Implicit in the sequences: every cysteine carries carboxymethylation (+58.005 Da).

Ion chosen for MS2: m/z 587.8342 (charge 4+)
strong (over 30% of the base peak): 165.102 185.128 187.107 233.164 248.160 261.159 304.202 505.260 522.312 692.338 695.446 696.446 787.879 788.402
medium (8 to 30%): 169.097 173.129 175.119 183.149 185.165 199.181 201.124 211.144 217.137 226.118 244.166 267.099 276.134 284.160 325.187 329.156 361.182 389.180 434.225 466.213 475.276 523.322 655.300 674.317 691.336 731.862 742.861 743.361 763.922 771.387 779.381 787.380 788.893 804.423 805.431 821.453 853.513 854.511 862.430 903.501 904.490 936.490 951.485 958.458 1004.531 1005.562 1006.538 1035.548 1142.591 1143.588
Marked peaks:
175.119 → y1
233.164 → a2
261.159 → b2
522.312 → y4
804.423 → y7-NH3
821.453 → y7
936.490 → y8
1035.548 → y9
Possible peptides:
1. LFVVIKPYQPQVDGEIPLHR | probable, 90%
Elemental formula: C111H174N28O28; Theoretical neutral mass: 2347.3052 Da; Intensity explained: 16%; Backbone bonds with an ion: 6 of 19; From protein: SH3 and multiple ankyrin repeat domains protein 2 isoform 1 (SHANK2, U3F2R7); Measured neutral mass: 2347.308 Da
Probably co-isolated: ALLSTMHTVLWAGETK/3 at m/z 586.65, with b2 185.128, y2 248.160, y4 434.225, y5 505.260, y6 691.336, y9 1004.531

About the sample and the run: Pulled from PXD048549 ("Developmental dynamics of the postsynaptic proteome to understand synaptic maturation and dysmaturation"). Organisms in this study: Callithrix jacchus and Mus musculus. Conditions of this sample: health: normal; time: adult; extract: postsynaptic density fraction. The sample was digested using trypsin. Fragmentation by HCD; spectra measured on Q Exactive HF-X.